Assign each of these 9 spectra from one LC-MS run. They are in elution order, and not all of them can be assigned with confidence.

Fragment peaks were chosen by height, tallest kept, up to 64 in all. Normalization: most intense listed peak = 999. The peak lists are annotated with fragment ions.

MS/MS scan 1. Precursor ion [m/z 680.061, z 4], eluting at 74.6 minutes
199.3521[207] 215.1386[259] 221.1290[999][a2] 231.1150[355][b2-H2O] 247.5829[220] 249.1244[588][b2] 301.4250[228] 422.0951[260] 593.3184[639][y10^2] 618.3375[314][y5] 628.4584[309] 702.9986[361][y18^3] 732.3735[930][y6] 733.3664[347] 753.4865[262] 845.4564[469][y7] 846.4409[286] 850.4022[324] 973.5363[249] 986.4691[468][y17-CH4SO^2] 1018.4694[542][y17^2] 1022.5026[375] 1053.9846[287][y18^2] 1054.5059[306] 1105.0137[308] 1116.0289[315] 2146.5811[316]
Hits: {"FTSSSTASSYNHM[+15.9949]DPDKLNGLWSR": 0.90}

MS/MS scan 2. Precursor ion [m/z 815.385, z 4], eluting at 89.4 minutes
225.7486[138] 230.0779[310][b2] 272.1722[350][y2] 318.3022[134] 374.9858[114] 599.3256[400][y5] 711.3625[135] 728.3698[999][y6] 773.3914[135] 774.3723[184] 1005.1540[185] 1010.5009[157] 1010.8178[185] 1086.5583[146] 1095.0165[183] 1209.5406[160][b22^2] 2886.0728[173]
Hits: {"NDPDAGKEFEQIEQLKSDDSNGIENNVPR": 0.60, "something unlisted": 0.40}

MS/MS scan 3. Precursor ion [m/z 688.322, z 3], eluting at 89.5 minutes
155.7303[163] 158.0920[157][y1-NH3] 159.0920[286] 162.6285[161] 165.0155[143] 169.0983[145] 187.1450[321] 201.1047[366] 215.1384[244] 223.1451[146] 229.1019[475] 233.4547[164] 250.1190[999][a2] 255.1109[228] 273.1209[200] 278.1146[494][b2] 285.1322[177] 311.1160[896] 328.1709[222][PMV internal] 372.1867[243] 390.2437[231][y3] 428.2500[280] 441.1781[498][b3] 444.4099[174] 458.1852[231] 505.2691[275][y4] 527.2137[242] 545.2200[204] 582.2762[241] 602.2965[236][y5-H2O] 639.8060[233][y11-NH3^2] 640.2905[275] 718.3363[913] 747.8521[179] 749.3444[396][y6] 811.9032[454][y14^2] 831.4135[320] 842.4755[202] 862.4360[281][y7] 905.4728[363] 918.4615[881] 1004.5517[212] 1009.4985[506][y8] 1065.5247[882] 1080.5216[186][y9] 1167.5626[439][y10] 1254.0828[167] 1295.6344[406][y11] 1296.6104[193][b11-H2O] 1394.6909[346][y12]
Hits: {"NYYPMVQSAFIEDDKSR": 0.99}

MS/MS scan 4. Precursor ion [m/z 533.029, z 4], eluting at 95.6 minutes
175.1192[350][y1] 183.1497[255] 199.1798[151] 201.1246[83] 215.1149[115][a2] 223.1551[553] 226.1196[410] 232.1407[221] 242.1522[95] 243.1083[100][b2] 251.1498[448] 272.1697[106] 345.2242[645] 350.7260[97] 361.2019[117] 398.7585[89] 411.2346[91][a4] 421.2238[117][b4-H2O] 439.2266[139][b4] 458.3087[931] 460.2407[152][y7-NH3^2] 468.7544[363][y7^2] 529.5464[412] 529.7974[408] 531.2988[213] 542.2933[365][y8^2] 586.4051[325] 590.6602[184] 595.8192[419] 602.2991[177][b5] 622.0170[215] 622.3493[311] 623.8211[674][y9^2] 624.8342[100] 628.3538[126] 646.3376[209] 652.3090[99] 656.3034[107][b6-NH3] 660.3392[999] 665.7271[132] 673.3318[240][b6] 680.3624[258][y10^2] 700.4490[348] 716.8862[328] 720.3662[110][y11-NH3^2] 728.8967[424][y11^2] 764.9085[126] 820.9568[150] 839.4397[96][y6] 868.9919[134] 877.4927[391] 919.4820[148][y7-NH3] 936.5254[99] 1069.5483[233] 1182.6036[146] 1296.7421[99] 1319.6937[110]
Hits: {"QNPVYAPLYFPEELHRR": 0.99}
Likely interfering peptide: HLQLAIRNDEELNKLLGR/4 at m/z 533.80, with 232.1407 y2, 251.1498 b2, 345.2242 y3, 458.3087 y4, 586.4051 y5, 700.4490 y6

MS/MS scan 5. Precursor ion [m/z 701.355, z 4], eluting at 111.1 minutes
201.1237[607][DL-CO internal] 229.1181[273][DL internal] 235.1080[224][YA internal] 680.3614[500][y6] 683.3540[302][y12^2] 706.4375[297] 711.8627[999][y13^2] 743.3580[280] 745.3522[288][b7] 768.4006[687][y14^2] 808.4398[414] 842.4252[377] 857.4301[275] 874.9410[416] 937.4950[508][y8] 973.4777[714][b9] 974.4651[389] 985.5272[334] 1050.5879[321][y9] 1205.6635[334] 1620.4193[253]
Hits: {"VMKGVDDLDFFIGDEAIEKPTYATK": 0.90}

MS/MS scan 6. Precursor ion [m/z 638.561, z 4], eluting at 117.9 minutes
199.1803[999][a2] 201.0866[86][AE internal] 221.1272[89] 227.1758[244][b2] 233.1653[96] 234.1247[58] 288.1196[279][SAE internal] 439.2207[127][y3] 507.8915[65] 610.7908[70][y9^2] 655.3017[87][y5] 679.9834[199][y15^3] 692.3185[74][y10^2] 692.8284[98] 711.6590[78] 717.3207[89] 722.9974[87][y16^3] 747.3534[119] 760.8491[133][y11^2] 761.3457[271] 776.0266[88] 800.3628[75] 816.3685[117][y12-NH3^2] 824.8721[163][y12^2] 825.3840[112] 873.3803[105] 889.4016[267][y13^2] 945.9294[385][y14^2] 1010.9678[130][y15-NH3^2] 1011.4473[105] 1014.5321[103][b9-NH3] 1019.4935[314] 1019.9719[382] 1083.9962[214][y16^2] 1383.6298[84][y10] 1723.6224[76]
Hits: {"LLSAEFLEQHYDRFFSEYEK": 0.99}

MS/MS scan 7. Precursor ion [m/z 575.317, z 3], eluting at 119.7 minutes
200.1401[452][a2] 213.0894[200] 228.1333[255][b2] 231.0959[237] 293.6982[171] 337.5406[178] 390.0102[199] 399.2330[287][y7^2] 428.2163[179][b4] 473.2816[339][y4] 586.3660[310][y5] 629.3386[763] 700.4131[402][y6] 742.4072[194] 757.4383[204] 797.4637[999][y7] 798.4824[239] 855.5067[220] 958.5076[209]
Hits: {"NIEALASDLPNLGQLR": 0.90}

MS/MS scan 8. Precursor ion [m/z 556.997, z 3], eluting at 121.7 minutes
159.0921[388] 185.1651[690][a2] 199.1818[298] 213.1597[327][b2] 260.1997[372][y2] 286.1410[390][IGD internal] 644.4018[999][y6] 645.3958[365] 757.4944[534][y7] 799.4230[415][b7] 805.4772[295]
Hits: {"VLKEVDDLIGDIVLK": 0.90}

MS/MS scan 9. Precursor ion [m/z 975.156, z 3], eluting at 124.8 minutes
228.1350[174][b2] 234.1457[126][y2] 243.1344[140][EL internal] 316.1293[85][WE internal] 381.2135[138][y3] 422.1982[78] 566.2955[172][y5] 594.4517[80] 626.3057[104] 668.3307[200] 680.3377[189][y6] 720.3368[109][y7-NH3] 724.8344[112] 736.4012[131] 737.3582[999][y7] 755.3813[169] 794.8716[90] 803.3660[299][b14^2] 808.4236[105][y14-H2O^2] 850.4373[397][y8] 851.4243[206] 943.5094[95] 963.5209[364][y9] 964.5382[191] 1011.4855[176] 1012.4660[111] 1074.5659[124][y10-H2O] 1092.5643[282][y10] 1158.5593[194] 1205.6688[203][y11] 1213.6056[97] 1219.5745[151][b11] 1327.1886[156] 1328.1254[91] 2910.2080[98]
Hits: {"INFDDNKDGLSAWELIELIGNGQFSK": 0.90}

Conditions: Source organism: Mus musculus. Protein digestion was performed with trypsin. Instrument: Orbitrap Exploris 480, HCD.